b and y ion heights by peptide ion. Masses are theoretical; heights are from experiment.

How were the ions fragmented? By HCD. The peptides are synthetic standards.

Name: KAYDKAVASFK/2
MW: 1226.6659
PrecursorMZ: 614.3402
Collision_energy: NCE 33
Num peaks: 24
147.113 79 y1
200.139 30 b2
294.181 60 y2
363.203 23 b3
375.729 6 y7(2+)
381.213 50 y3
424.237 3 b8(2+)
433.243 7 y8(2+)
452.250 63 y4
478.230 56 b4
514.774 39 y9(2+)
550.293 45 y10(2+)
551.319 40 y5
606.325 60 b5
622.356 68 y6
677.362 18 b6
750.451 67 y7
776.430 21 b7
847.467 23 b8
865.478 68 y8
934.499 23 b9
1028.541 100 y9
1081.568 26 b10
1099.578 95 y10

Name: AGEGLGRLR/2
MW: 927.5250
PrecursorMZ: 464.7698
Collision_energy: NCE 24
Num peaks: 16
129.066 10 b2
175.119 33 y1
251.166 1 y4(2+)
258.108 8 b3
288.203 9 y2
307.708 1 y5(2+)
315.130 8 b4
336.219 100 y6(2+)
400.741 12 y7(2+)
428.214 6 b5
429.251 12 y8(2+)
501.326 10 y4
614.410 3 y5
641.337 9 b7
671.431 4 y6
754.421 21 b8

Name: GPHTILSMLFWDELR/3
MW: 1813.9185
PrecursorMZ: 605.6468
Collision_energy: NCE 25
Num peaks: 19
175.119 6 y1
288.203 6 y2
359.680 11 y5(2+)
417.246 11 y3
419.218 15 b8(2+)
433.214 33 y6(2+)
475.760 19 b9(2+)
489.756 5 y7(2+)
506.272 3 b5
532.273 57 y4
549.294 6 b10(2+)
619.356 4 b6
642.334 3 b11(2+)
718.352 100 y5
837.429 38 b8
865.420 78 y6
950.513 41 b9
978.504 17 y7
1097.581 16 b10

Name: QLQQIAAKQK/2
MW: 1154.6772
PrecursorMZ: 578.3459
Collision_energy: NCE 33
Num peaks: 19
147.113 28 y1
242.150 36 b2
275.171 36 y2
370.208 43 b3
393.745 3 y7(2+)
403.266 34 y3
457.775 10 y8(2+)
474.303 48 y4
498.267 9 b4
505.293 7 b9(2+)
514.317 10 y9(2+)
545.341 100 y5
611.351 5 b5
658.425 68 y6
682.388 3 b6
786.483 55 y7
881.520 3 b8
914.542 64 y8
1027.626 10 y9

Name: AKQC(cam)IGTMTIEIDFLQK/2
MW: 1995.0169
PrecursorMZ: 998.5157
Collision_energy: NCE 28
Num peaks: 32
147.113 12 y1
200.139 27 b2
275.171 37 y2
328.198 35 b3
388.255 18 y3
488.229 23 b4
535.324 55 y4
601.313 54 b5
617.302 4 b11(2+)
650.351 40 y5
658.334 15 b6
731.357 20 b13(2+)
759.382 14 b7
763.435 29 y6
804.892 5 b14(2+)
890.422 37 b8
892.477 40 y7
898.950 25 y15(2+)
962.997 16 y16(2+)
991.470 11 b9
1005.562 22 y8
1104.554 24 b10
1106.609 43 y9
1233.597 18 b11
1237.650 30 y10
1338.697 25 y11
1346.681 12 b12
1395.719 100 y12
1461.708 21 b13
1508.803 27 y13
1668.833 21 y14
1796.892 5 y15

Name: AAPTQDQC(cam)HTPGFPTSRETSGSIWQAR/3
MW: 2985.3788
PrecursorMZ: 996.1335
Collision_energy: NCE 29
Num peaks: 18
143.081 3 b2
175.119 6 y1
689.347 3 y12(2+)
712.326 2 b7
788.397 35 y14(2+)
872.357 3 b8
890.442 5 y16(2+)
938.969 100 y17(2+)
989.492 26 y18(2+)
991.445 14 b18(2+)
1009.416 7 b9
1058.022 14 y19(2+)
1110.463 16 b10
1138.037 9 y20(2+)
1202.067 6 y21(2+)
1259.580 9 y22(2+)
1323.609 4 y23(2+)
1374.133 3 y24(2+)

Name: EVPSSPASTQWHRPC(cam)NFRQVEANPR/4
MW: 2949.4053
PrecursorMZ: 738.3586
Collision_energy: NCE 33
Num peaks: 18
175.119 1 y1
229.118 8 b2
272.172 1 y2
457.252 4 y4
594.297 2 y14(3+)
699.010 2 y16(3+)
732.692 4 y17(3+)
744.362 7 y12(2+)
761.703 17 y18(3+)
785.382 15 y19(3+)
817.733 100 y20(3+)
822.413 3 y13(2+)
846.744 61 y21(3+)
875.754 73 y22(3+)
908.105 92 y23(3+)
983.982 6 y15(2+)
984.463 6 b10
1133.532 2 b19(2+)